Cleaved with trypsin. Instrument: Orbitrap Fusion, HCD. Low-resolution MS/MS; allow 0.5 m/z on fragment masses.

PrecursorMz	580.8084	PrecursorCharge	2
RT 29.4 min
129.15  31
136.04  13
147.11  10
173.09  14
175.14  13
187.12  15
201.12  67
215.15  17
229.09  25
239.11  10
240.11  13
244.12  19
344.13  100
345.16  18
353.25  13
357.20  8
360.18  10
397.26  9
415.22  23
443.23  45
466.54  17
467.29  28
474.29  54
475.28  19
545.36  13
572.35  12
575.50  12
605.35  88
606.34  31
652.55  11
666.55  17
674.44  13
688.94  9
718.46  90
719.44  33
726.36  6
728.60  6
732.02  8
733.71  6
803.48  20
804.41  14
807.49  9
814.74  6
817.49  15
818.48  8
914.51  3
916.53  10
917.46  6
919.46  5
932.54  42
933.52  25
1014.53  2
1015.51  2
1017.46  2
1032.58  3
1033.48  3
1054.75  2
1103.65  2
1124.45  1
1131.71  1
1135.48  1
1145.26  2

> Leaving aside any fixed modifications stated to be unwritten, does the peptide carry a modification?
No, there is none to report.

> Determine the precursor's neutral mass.
Subtract 1.00728 from the m/z and multiply the result by 2: 1159.602 Da.

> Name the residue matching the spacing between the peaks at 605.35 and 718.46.
The interval measures 113.11 and matches leucine or isoleucine (L/I), residue mass 113.08.

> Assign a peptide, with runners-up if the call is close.
DIDVIMGGGRK - 99%

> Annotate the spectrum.
* 129.15 = y1-H2O
* 147.11 = y1
* 201.12 = a2
* 229.09 = b2
* 344.13 = b3
* 360.18 = y3
* 415.22 = a4
* 443.23 = b4
* 474.29 = y5
* 475.28 = y5 M+1
* 605.35 = y6
* 606.34 = y6 M+1
* 718.46 = y7
* 719.44 = y7 M+1
* 726.36 = b7-H2O
* 817.49 = y8
* 818.48 = y8 M+1
* 914.51 = y9-H2O
* 932.54 = y9
* 933.52 = y9 M+1
* 1014.53 = b10

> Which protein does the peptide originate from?
Alkaline phosphatase, tissue-nonspecific isozyme (Alpl, P09242), residues 214 to 224; number of other genes with the same peptide: 1.

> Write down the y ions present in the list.
y1, y3, y5, y6, y7, y8 and y9.

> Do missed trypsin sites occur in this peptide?
1 missed: after R10.